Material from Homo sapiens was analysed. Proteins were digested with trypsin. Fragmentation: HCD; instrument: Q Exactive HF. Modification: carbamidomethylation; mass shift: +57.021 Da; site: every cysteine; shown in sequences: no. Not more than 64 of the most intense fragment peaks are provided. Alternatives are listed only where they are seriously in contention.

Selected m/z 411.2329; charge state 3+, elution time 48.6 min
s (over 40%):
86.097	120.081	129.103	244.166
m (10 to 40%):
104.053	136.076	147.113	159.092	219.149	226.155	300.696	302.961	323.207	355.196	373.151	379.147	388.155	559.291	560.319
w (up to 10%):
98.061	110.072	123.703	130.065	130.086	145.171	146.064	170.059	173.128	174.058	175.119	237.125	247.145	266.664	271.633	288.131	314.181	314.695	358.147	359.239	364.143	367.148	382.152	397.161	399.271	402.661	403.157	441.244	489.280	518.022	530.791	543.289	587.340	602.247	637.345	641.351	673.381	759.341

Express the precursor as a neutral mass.
Mass (neutral) 1230.677 Da, computed as (m/z − 1.00728) × 3.

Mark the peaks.
147.113 = y1 +K | 244.166 = y2 +P | 559.291 = y4 +WE | 247.145 = b2 +FV | 489.280 = b4 +KN | 560.319 = b5 +A | 543.289 = b9^2 | 129.103 = y1-H2O | 130.086 = y1-NH3 | 226.155 = y2-H2O | 355.196 = y3-H2O | 271.633 = y4-NH3^2 | 219.149 = a2 | 314.181 = internal KNA | 86.097 = Imm-L/I | 120.081 = Imm-F | 159.092 = Imm-W

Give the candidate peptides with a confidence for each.
FVKNALWEPK [0.99]

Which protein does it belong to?
Nuclear nucleic acid-binding protein C1D (C1D, Q13901), residues 117 to 126.

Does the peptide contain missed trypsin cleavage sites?
1 skipped, after K3.

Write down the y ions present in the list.
y1, y2 and y4.